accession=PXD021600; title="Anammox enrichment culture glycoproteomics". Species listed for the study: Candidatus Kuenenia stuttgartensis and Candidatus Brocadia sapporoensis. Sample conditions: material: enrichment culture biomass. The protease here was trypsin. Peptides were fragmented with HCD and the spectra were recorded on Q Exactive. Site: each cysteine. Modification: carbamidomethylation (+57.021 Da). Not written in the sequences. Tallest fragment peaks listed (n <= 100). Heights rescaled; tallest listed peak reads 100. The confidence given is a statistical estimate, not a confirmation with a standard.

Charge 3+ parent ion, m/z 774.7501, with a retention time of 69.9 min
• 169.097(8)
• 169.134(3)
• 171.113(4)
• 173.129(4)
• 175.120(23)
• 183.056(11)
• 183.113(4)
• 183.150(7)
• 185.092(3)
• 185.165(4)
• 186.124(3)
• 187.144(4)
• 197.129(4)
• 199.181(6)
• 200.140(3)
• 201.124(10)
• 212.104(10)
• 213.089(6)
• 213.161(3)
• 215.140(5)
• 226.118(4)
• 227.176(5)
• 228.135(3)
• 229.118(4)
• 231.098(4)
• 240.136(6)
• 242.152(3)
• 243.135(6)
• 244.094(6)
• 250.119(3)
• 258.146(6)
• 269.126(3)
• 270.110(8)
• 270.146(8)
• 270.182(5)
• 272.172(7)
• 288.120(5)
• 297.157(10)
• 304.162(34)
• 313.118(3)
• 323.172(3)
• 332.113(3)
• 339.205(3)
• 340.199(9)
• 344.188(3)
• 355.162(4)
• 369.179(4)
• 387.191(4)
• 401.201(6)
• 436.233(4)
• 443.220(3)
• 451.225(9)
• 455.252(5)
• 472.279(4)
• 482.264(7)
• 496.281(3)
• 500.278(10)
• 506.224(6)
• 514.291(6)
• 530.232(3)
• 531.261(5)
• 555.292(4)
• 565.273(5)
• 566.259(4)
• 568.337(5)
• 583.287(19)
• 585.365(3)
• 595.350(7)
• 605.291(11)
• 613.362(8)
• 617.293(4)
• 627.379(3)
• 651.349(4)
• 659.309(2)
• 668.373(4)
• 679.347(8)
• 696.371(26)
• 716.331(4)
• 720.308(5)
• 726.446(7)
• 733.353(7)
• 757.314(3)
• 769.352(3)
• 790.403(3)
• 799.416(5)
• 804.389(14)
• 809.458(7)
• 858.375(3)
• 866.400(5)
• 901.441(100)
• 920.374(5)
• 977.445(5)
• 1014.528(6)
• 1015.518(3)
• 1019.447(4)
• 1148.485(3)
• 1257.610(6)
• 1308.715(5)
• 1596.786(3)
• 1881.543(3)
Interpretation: VGTELIIPNKNEIPAQVSDER
How sure: 99%
Close rivals: n/a
PTMs: none
Molecular formula: C100H168N28O35
Error: +2.5 ppm
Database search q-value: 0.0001
Order taken from the database: V1-T3, P8-K10, N11-E12, S18-D19
Marked peaks: {"175.120": "y1 +R", "304.162": "y2 +E", "506.224": "y4 +SD", "605.291": "y5 +V", "733.353": "y6 +Q", "804.389": "y7 +A", "901.441": "y8 +P", "451.225": "y8++", "1014.528": "y9 +I", "1257.610": "y11 +NE", "1596.786": "y14 +PNK", "258.146": "b3 +VGT", "387.191": "b4 +E", "500.278": "b5 +L", "613.362": "b6 +I", "726.446": "b7 +I", "1308.715": "b12", "716.331": "y6-NH3", "790.403": "y14-NH3++", "240.136": "b3-H2O", "369.179": "b4-H2O", "482.264": "b5-H2O", "595.350": "b6-H2O", "472.279": "a5", "585.365": "a6", "169.097": "int PA", "199.181": "int LI-CO", "200.140": "int QV-CO", "212.104": "int PN", "213.089": "int TE-H2O", "215.140": "int EL-CO", "227.176": "int LI", "228.135": "int QV", "231.098": "int TE", "243.135": "int EL", "244.094": "int NE", "270.110": "int GTE-H2O", "288.120": "int GTE", "297.157": "int PAQ", "332.113": "int SDE", "340.199": "int PNK", "583.287": "int PNKNE", "696.371": "int PNKNEI"}